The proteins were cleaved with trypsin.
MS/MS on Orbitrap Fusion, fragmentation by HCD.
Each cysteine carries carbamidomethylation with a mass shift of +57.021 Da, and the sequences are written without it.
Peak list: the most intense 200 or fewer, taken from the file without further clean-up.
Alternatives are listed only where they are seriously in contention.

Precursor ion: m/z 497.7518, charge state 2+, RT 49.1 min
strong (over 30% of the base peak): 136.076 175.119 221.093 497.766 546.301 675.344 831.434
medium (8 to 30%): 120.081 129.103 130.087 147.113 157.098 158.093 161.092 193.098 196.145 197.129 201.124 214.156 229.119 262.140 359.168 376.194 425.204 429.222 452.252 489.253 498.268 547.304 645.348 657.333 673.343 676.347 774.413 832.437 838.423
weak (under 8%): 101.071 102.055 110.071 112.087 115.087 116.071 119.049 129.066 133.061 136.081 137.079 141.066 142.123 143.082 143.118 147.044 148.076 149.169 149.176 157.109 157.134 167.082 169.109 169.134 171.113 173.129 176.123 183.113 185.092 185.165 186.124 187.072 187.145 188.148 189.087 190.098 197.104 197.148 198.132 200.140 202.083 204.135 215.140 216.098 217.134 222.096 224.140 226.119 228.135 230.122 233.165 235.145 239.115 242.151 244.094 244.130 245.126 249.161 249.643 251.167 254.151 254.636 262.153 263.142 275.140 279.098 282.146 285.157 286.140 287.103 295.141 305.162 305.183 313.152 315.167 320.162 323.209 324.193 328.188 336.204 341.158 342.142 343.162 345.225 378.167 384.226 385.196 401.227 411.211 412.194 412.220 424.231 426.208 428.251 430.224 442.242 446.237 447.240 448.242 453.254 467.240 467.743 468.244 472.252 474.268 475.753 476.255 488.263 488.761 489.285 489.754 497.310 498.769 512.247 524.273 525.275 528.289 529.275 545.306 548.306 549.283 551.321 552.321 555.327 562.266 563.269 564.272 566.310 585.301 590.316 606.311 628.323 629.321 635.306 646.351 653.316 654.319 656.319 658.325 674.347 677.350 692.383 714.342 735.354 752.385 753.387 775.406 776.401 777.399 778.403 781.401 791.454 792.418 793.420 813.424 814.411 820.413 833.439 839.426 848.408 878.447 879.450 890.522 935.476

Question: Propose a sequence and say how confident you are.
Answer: YGVEGLNSR [high, 99%]

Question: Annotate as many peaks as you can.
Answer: imm. Y = 136.08; y5 = 546.30; y6 = 675.34; y8 = 831.43; b2 = 221.09; y1 = 175.12; int GV-CO = 129.10; y7 = 774.41; int VE = 229.12; y6-H2O = 657.33; y6 M+1 = 676.35; int VE-CO = 201.12; a2 = 193.10; y8 M+1 = 832.44; y5 M+1 = 547.30; y3-NH3 = 359.17; y3 = 376.19; y1-NH3 = 158.09; int GV = 157.10; imm. R-NH3 = 112.09; imm. Y M+1 = 137.08; y2-NH3 = 245.13; b3 = 320.16; y2 = 262.15; y8-H2O = 813.42; y6 M+2 = 677.35; y5-NH3 = 529.28; y1-H2O = 157.11; y8 M+2 = 833.44; int LNS = 315.17; b2 M+1 = 222.10; y4 = 489.29; int NS = 202.08; int GVE = 286.14; int LN = 228.14; imm. E = 102.06; int GL-CO = 143.12; y8-NH3 = 814.41; int GL = 171.11; y5 M+2 = 548.31; int EG = 187.07; int GLN = 285.16; y5-H2O = 528.29; y1 M+1 = 176.12; int GVEG = 343.16; int LN-CO = 200.14; y4-NH3 = 472.25; int VE M+1 = 230.12
Further peaks fit a co-eluting peptide: RGGGTPFFR/2 at m/z 497.77, with b5 = 429.22; y4 = 566.31; b7 = 673.34; y7 = 781.40; b8 = 820.41; y8 = 838.42